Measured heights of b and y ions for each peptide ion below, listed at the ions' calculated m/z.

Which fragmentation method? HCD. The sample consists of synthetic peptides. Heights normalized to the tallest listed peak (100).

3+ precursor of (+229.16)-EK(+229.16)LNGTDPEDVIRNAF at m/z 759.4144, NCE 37
166.086; I=3 <y1>,
237.123; I=1 <y2>,
358.739; I=6 <b2^2>,
359.213; I=5 <b1>,
415.281; I=5 <b3^2>,
472.302; I=11 <b4^2>,
500.813; I=6 <b5^2>,
507.267; I=3 <y4>,
530.775; I=2 <y9^2>,
551.337; I=7 <b6^2>,
608.851; I=100 <b7^2>,
620.352; I=3 <y5>,
716.471; I=1 <b2>,
719.420; I=19 <y6>,
721.898; I=3 <b9^2>,
779.412; I=24 <b10^2>,
828.946; I=7 <b11^2>,
834.447; I=7 <y7>,
885.488; I=2 <b12^2>,
959.515; I=2 <y15^2>,
963.489; I=3 <y8>,
1060.542; I=65 <y9>,
1175.569; I=2 <y10>,
1216.694; I=2 <b7>,
1333.638; I=2 <y12>

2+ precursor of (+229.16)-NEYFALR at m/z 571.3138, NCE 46
175.119; I=92 <y1>,
288.203; I=8 <y2>,
344.213; I=27 <b1>,
359.240; I=8 <y3>,
473.256; I=100 <b2>,
506.309; I=9 <y4>,
636.319; I=82 <b3>,
669.372; I=13 <y5>,
783.387; I=35 <b4>,
798.414; I=4 <y6>,
854.425; I=8 <b5>

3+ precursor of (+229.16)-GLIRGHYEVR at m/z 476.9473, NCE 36
175.119; I=70 <y1>,
274.187; I=87 <y2>,
287.192; I=5 <b1>,
335.234; I=14 <b4^2>,
352.180; I=9 <y5^2>,
363.745; I=4 <b5^2>,
380.690; I=5 <y6^2>,
400.276; I=26 <b2>,
403.230; I=10 <y3>,
432.274; I=30 <b6^2>,
458.741; I=2 <y7^2>,
513.360; I=12 <b3>,
513.806; I=19 <b7^2>,
515.283; I=3 <y8^2>,
566.293; I=33 <y4>,
571.825; I=4 <y9^2>,
578.327; I=100 <b8^2>,
627.861; I=22 <b9^2>,
703.352; I=11 <y5>,
726.482; I=1 <b5>,
760.374; I=28 <y6>,
863.541; I=1 <b6>

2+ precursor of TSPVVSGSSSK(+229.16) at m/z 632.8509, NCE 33
189.087; I=4 <b2>,
286.140; I=3 <b3>,
376.276; I=8 <y1>,
385.208; I=18 <b4>,
391.216; I=2 <y6^2>,
440.750; I=5 <y7^2>,
463.308; I=13 <y2>,
484.277; I=5 <b5>,
490.285; I=2 <y8^2>,
538.811; I=55 <y9^2>,
550.340; I=18 <y3>,
571.309; I=1 <b6>,
582.327; I=2 <y10^2>,
637.372; I=16 <y4>,
694.393; I=45 <y5>,
781.425; I=100 <y6>,
880.494; I=51 <y7>,
979.562; I=6 <y8>,
1076.615; I=4 <y9>

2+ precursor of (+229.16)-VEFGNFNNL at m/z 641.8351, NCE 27
132.102; I=2 <y1>,
246.145; I=22 <y2>,
329.239; I=9 <b1>,
360.188; I=8 <y3>,
458.281; I=27 <b2>,
507.256; I=2 <y4>,
605.350; I=31 <b3>,
662.371; I=29 <b4>,
776.414; I=100 <b5>,
923.482; I=45 <b6>,
1037.525; I=36 <b7>,
1151.568; I=6 <b8>

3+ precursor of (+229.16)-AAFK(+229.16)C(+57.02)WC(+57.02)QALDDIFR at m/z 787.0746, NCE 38
175.119; I=61 <y1>,
301.207; I=30 <b1>,
322.187; I=13 <y2>,
372.244; I=23 <b2>,
435.271; I=100 <y3>,
438.789; I=18 <b4^2>,
518.804; I=24 <b5^2>,
519.313; I=23 <b3>,
550.298; I=70 <y4>,
611.844; I=23 <b6^2>,
665.325; I=12 <y5>,
691.859; I=24 <b7^2>,
755.889; I=47 <b8^2>,
778.409; I=17 <y6>,
791.407; I=35 <b9^2>,
847.949; I=15 <b10^2>,
849.446; I=18 <y7>,
905.463; I=34 <b11^2>,
920.955; I=8 <y12^2>,
962.976; I=94 <b12^2>,
977.505; I=9 <y8>,
994.490; I=8 <y13^2>,
1019.518; I=7 <b13^2>,
1030.008; I=13 <y14^2>,
1093.052; I=7 <b14^2>,
1137.536; I=14 <y9>,
1323.615; I=8 <y10>,
1483.646; I=6 <y11>

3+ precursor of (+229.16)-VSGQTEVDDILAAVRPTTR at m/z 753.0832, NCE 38
175.119; I=42 <y1>,
276.167; I=4 <y2>,
329.239; I=35 <b1>,
400.741; I=4 <y7^2>,
416.271; I=15 <b2>,
436.259; I=8 <y8^2>,
473.292; I=12 <b3>,
474.267; I=38 <y4>,
492.801; I=8 <y9^2>,
549.343; I=100 <y10^2>,
601.351; I=31 <b4>,
606.857; I=62 <y11^2>,
664.370; I=4 <y12^2>,
702.398; I=19 <b5>,
713.904; I=15 <y13^2>,
800.474; I=4 <y7>,
828.949; I=8 <y15^2>,
831.441; I=42 <b6>,
871.511; I=8 <y8>,
892.491; I=8 <b15^2>,
892.979; I=8 <y16^2>,
921.489; I=12 <y17^2>,
930.509; I=4 <b7>,
965.005; I=31 <y18^2>,
984.595; I=4 <y9>,
1042.065; I=12 <b18^2>,
1045.536; I=15 <b8>,
1097.679; I=8 <y10>,
1160.563; I=58 <b9>,
1212.706; I=4 <y11>,
1273.647; I=8 <b10>

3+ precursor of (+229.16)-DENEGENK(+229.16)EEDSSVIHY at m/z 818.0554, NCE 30
319.140; I=98 <y2>,
345.197; I=10 <b1>,
432.224; I=13 <y3>,
474.240; I=5 <b2>,
531.293; I=1 <y4>,
588.283; I=5 <b3>,
687.849; I=14 <b8^2>,
705.357; I=6 <y6>,
717.325; I=9 <b4>,
752.370; I=15 <b9^2>,
774.347; I=3 <b5>,
775.388; I=3 <y11^2>,
816.891; I=13 <b10^2>,
868.420; I=2 <y13^2>,
874.405; I=53 <b11^2>,
903.389; I=6 <b6>,
917.921; I=12 <b12^2>,
961.437; I=72 <b13^2>,
989.963; I=2 <y15^2>,
1010.971; I=100 <b14^2>,
1067.513; I=85 <b15^2>

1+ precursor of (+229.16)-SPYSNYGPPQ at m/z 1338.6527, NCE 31
244.129; I=15 <y2>,
317.202; I=30 <b1>,
341.182; I=59 <y3>,
398.203; I=10 <y4>,
577.318; I=17 <b3>,
664.350; I=24 <b4>,
778.393; I=69 <b5>,
941.457; I=62 <b6>,
998.478; I=100 <b7>,
1022.458; I=17 <y9>,
1095.531; I=16 <b8>,
1192.584; I=3 <b9>

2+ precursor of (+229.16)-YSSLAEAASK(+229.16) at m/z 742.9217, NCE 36
376.276; I=67 <y1>,
393.234; I=98 <b1>,
463.308; I=80 <y2>,
480.266; I=61 <b2>,
534.345; I=71 <y3>,
567.298; I=78 <b3>,
605.382; I=98 <y4>,
680.382; I=84 <b4>,
734.425; I=96 <y5>,
751.419; I=79 <b5>,
805.462; I=95 <y6>,
880.461; I=100 <b6>,
918.546; I=33 <y7>,
951.498; I=64 <b7>,
1005.578; I=36 <y8>,
1022.536; I=54 <b8>,
1092.610; I=77 <y9>,
1109.568; I=23 <b9>

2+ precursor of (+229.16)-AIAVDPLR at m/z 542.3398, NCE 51
175.119; I=100 <y1>,
288.203; I=7 <y2>,
301.207; I=61 <b1>,
385.256; I=72 <y3>,
414.291; I=40 <b2>,
485.328; I=43 <b3>,
584.397; I=7 <b4>,
699.424; I=17 <b5>

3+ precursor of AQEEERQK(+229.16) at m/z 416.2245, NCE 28
200.103; I=14 <b2>,
330.721; I=10 <y3^2>,
376.276; I=12 <y1>,
395.243; I=22 <y4^2>,
459.764; I=27 <y5^2>,
504.334; I=7 <y2>,
524.285; I=100 <y6^2>,
588.315; I=11 <y7^2>